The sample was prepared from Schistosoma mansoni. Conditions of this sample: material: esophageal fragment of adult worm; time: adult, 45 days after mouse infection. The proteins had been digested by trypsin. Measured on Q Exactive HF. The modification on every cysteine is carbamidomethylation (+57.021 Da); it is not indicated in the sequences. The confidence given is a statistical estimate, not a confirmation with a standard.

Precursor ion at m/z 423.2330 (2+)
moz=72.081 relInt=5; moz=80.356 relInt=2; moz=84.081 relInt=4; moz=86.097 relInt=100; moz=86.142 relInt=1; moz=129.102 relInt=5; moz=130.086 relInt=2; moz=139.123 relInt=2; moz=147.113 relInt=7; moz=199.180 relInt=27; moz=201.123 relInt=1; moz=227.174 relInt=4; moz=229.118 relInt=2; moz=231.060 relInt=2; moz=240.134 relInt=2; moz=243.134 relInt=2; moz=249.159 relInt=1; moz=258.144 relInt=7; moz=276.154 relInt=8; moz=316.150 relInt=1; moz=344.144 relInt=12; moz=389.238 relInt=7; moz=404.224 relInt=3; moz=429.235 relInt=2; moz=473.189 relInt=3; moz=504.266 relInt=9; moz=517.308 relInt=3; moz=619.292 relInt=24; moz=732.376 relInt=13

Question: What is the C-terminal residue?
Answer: K = lysine.

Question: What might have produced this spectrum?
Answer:
1. LLDDLEK (prob. 0.90)

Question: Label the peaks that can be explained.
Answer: 84.081 (imm(K-NH3)), 86.097 (imm(L/I)), 129.102 (y1-H2O), 130.086 (y1-NH3), 147.113 (y1), 199.180 (a2), 201.123 (internal-LD-CO), 227.174 (b2), 229.118 (internal-LD), 231.060 (internal-DD), 243.134 (internal-LE), 258.144 (y2-H2O), 276.154 (y2), 344.144 (internal-LDD), 389.238 (y3), 473.189 (internal-DDLE), 504.266 (y4), 619.292 (y5), 732.376 (y6)

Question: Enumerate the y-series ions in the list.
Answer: y1, y2, y3, y4, y5 and y6.